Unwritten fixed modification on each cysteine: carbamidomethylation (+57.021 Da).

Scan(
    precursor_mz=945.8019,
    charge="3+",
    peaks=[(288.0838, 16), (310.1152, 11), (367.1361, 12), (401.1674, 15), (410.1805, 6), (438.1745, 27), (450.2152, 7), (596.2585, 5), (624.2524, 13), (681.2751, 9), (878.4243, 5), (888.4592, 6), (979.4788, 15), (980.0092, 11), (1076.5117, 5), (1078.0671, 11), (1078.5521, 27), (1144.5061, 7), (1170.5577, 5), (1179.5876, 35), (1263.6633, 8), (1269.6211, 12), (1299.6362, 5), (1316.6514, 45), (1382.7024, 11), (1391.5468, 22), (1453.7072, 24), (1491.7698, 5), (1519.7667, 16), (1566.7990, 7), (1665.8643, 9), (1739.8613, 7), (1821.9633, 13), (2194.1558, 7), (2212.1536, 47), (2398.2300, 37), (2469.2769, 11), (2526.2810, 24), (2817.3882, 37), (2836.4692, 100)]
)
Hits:
1. DGHGAWGPVHGVVIHHTVTSGTEETVR (prob. 99%)
Molecular formula: C123H187N39O39
Theoretical neutral mass: 2834.3848 Da
Matched intensity: 70%
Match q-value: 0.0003
Observed mass: 2834.384 Da
Fragment matches: 878.4243 (y_8), 979.4788 (y_9), 1078.5521 (y_10), 1179.5876 (y_11), 1316.6514 (y_12), 1453.7072 (y_13), 1566.7990 (y_14), 1665.8643 (y_15), 1821.9633 (y_17), 980.0092 (y_18++), 1078.0671 (y_20++), 2212.1536 (y_21), 2398.2300 (y_22), 2469.2769 (y_23), 2526.2810 (y_24), 1263.6633 (y_24++), 888.4592 (y_25+++), 310.1152 (b_3), 367.1361 (b_4), 438.1745 (b_5), 624.2524 (b_6), 681.2751 (b_7), 1170.5577 (b_12), 1269.6211 (b_13), 1382.7024 (b_14), 1519.7667 (b_15), 1299.6362 (y_12-NH3), 2194.1558 (y_21-H2O), 1739.8613 (b_17-H2O), 410.1805 (a_5), 596.2585 (a_6), 1491.7698 (a_15)

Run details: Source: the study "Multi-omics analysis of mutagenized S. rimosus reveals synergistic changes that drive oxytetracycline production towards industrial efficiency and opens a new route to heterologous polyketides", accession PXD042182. Species of origin: Streptomyces rimosus subsp. rimosus. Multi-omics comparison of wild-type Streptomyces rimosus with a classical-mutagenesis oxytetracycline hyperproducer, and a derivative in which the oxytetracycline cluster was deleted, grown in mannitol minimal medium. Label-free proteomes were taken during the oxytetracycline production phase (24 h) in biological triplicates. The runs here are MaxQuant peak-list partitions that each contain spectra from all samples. Recorded for this sample: material: cells. Enzyme: trypsin. Run on Q Exactive HF. These are deconvoluted peaks, so an ion of higher charge, the precursor included, can appear at its 1+ m/z.